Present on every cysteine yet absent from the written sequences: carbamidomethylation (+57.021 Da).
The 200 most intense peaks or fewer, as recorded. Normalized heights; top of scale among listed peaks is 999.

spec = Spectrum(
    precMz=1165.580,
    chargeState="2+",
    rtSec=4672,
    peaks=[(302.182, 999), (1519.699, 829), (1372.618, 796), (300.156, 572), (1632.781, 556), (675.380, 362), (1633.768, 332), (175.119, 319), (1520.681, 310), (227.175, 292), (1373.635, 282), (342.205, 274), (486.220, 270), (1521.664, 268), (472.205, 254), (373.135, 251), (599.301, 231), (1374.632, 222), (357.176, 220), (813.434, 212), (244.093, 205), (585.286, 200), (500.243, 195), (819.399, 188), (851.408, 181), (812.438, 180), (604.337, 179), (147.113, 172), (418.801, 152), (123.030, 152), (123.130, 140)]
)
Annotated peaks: 175.12 [y1], 227.18 [b2], 244.09 [int(DQ)], 342.21 [b3], 357.18 [int(LDQ)], 373.14 [int(DQE)], 472.21 [int(DQEV)], 486.22 [int(LDQE)], 599.30 [b5], 604.34 [y5], 675.38 [y6], 812.44 [y7], 1372.62 [y12], 1519.70 [y13], 1632.78 [y14]
Putative peptide: LLDQEVLFGDDCLHAQSTIR
Match confidence: 99%
Mods: only the fixed ones | Monoisotopic mass: 2329.1372 Da | Explained intensity: 53% | Cleavages seen: 10 of 19 | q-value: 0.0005 | Precursor neutral mass: 2329.145 Da | Stretches of unproven order: Q4-E5, G9-L13, Q16-I19

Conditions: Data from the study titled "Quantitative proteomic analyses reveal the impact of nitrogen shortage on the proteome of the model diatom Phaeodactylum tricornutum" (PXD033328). Material from Phaeodactylum tricornutum was analysed. Sample details: strain: Pt1 CCMP2561; material: cells; time: 7 days. The protease here was trypsin. Instrument: Q Exactive HF (fragmentation by HCD).